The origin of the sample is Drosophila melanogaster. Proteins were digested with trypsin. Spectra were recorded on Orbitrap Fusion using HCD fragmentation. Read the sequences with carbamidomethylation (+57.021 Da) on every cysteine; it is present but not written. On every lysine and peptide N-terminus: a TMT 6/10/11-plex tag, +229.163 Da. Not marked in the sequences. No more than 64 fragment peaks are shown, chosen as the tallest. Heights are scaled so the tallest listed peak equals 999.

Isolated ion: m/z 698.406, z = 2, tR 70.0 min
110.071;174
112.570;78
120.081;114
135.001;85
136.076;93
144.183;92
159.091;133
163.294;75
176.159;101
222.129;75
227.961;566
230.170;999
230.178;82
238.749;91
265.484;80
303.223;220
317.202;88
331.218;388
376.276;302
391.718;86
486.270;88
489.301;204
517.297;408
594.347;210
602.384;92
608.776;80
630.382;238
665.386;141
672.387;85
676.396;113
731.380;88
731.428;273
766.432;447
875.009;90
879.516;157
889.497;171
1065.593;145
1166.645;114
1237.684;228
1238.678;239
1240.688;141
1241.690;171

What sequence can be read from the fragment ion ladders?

Precursor (2+) at m/z 698.406: neutral mass 1394.797 Da.

y ladder, starting at 19.018 for water plus a proton, read from the C-terminus:
y1 376.276: +357.258 = K(+229.16)
y3 594.347: +218.071 = a mass that would fit A + M(+15.99), or M + S
y4 665.386: +71.039 = A
y5 766.432: +101.046 = T
y6 879.516: +113.084 = L/I
y7 1065.593: +186.077 = W
Subtract the last y ion from the whole peptide (MH+): 330.21 = T with the terminal +229.16

b ions: N-terminus first, starting mass one proton (1.007):
b1 331.218: +330.211 = T with the terminal +229.16
b2 517.297: +186.079 = W
b3 630.382: +113.085 = L/I
b4 731.428: +101.046 = T
b6 889.497: +158.069 = a mass that would fit A + S, or G + T
Mass difference, last b ion to MH+ minus H2O: 488.30 = a mass that would fit K(+229.16) + M

Given the precursor mass, the b ion at 889.497 and the y ion at 594.347 break bonds that are 87.03 apart: S
Given the precursor mass, the b ion at 889.497 and the y ion at 376.276 break bonds that are 131.04 apart: M

Peptide: TWITASMK | calculated mass: 1394.800 Da. The ladders do not distinguish L from I.

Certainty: very strong, 99%
Peak annotations:
imm. W	159.091
tag ion	230.170
a1	303.223
b1	331.218
y1	376.276
a2	489.301
b2	517.297
y3	594.347
a3	602.384
b3	630.382
y4	665.386
b4	731.428
y5	766.432
y6	879.516
b6	889.497
y7	1065.593